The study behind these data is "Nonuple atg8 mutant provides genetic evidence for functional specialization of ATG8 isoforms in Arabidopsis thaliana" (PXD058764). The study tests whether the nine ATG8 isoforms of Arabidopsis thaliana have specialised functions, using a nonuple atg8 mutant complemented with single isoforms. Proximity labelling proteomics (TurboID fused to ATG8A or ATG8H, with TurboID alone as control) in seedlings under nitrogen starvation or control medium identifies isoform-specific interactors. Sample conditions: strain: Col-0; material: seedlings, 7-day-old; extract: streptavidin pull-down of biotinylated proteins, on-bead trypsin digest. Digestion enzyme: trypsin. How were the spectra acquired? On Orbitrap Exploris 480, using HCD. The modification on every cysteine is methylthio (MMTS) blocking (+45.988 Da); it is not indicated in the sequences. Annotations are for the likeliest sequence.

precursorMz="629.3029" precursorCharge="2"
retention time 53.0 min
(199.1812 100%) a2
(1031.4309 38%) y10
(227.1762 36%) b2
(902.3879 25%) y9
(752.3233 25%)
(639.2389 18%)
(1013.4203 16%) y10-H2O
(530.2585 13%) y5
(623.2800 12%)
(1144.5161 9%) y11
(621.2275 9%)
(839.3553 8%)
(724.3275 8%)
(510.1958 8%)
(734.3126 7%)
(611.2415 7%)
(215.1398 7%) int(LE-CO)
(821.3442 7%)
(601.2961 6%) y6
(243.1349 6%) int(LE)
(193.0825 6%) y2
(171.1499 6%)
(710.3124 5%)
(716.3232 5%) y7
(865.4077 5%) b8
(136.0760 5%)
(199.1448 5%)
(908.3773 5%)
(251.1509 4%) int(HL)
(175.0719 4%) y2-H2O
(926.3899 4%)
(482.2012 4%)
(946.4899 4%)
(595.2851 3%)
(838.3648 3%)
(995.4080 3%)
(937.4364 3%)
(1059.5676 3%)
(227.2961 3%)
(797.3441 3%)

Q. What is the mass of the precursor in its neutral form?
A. It is 1256.591 Da, since (m/z − 1.00728) × 2 gives that value.

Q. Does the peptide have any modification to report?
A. No.

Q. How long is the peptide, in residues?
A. 12 residues in total.

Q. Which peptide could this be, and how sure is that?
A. LLEGEDAHLSSS [99%]

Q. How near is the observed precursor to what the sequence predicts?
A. The calculated m/z comes out at 629.3015, for an error of +2.2 ppm.

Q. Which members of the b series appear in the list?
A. b2 and b8.

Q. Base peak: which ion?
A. The ion a2 accounts for m/z 199.1812: the first 2 residues (LL), charge 1+, minus CO.